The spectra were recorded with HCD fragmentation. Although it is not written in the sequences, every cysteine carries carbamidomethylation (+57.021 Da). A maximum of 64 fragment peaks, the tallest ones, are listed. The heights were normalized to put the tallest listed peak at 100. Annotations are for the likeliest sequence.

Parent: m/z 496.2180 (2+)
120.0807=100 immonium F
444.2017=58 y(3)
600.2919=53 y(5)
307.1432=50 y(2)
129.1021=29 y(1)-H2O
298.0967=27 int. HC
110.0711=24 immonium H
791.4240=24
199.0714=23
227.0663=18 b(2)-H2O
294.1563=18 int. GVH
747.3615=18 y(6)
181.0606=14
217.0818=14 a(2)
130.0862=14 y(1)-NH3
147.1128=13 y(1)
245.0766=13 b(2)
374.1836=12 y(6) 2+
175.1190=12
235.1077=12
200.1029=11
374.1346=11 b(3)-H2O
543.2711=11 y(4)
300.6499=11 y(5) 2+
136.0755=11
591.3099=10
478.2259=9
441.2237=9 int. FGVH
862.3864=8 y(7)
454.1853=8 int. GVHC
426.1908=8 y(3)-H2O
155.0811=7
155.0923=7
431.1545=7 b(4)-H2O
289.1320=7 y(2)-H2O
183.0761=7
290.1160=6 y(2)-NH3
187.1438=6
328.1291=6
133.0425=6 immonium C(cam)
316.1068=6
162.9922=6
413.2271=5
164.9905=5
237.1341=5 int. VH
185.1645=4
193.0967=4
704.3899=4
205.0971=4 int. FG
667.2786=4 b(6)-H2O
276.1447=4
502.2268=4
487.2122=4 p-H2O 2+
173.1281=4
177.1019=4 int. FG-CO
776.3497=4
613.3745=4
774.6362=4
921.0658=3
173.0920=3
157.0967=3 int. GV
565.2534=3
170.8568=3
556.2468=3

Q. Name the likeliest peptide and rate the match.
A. EDFGVHCK [confident, 99%]

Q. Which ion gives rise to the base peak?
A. The ion observed at m/z 120.0807 is immonium F. It represents the immonium ion of phenylalanine.

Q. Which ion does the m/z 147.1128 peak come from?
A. m/z 147.1128 is labelled y(1), which refers to the last residue (K), charge 1+.